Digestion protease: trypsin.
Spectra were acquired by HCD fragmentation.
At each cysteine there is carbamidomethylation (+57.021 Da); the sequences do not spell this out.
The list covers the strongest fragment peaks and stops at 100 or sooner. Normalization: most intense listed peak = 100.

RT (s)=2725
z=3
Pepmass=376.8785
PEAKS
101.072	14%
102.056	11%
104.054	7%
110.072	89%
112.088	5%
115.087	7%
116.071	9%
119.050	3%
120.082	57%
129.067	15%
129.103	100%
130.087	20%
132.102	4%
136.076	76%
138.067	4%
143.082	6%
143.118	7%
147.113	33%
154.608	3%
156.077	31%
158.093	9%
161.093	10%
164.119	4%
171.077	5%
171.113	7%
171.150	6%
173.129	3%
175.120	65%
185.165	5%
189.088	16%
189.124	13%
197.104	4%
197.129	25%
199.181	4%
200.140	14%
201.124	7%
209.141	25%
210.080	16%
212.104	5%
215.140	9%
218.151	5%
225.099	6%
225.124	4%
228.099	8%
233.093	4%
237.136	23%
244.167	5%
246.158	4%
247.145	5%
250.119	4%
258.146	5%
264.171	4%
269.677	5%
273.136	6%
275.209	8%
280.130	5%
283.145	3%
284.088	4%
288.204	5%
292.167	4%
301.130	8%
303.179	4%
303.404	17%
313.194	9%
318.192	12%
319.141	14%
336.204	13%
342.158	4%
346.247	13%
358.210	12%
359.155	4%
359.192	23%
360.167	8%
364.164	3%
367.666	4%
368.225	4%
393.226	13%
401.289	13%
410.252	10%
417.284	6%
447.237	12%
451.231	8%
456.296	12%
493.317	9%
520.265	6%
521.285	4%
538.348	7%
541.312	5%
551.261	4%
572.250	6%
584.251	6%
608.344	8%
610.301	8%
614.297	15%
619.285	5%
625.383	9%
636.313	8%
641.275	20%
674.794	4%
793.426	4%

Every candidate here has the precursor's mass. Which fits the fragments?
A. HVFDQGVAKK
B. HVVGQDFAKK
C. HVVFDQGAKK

Result: B, HVVGQDFAKK.

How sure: near certain, 99%
Matched peaks: 147.113: y1, 275.209: y2, 346.247: y3, 493.317: y4, 608.344: y5, 793.426: y7, 237.136: b2, 336.204: b3, 393.226: b4, 521.285: b5, 636.313: b6, 129.103: y1-H2O, 130.087: y1-NH3, 318.192: b3-H2O, 619.285: b6-NH3, 209.141: a2, 101.072: Q immonium, 110.072: H immonium, 120.082: F immonium